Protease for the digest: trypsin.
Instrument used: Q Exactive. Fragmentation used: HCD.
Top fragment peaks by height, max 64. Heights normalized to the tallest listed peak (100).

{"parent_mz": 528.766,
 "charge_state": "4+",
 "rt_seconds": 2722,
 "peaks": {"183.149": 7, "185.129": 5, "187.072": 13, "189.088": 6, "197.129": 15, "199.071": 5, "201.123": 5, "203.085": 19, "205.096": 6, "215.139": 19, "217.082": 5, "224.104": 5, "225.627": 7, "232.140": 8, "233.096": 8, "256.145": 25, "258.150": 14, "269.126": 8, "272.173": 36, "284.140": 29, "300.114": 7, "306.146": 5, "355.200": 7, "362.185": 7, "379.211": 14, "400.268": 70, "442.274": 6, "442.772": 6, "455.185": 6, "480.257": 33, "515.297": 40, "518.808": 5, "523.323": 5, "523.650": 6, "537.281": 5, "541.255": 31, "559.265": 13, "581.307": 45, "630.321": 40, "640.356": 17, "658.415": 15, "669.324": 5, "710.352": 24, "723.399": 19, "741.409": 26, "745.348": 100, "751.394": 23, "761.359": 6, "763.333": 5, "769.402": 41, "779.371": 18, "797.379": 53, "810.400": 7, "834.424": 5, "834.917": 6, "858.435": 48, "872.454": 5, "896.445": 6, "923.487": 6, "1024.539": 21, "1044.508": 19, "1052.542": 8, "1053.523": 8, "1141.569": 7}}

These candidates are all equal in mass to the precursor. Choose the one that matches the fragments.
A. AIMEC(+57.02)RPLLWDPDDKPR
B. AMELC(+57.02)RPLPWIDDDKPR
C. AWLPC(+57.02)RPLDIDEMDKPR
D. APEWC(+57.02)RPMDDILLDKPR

Pick B, AMELC(+57.02)RPLPWIDDDKPR. b and y ions matched: 8 for A, 11 for B, 5 for C and 4 for D.

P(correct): 99%
Fragment annotation: 745.348 [y6], 400.268 [y3], 858.435 [y7], 515.297 [y4], 630.321 [y5], 272.173 [y2], 1044.508 [y8], 203.085 [b2], 258.150 [y4^2+], 559.265 [ELC(+57.02)R internal], 1141.569 [y9], 834.424 [y13^2+]
Further peaks fit a co-eluting peptide: DAQSALTVSETTFGR [z=3] - 187.072 [b2], 232.140 [y2], 379.211 [y3], 480.257 [y4], 581.307 [y5], 710.352 [y6], 797.379 [y7], 896.445 [y8]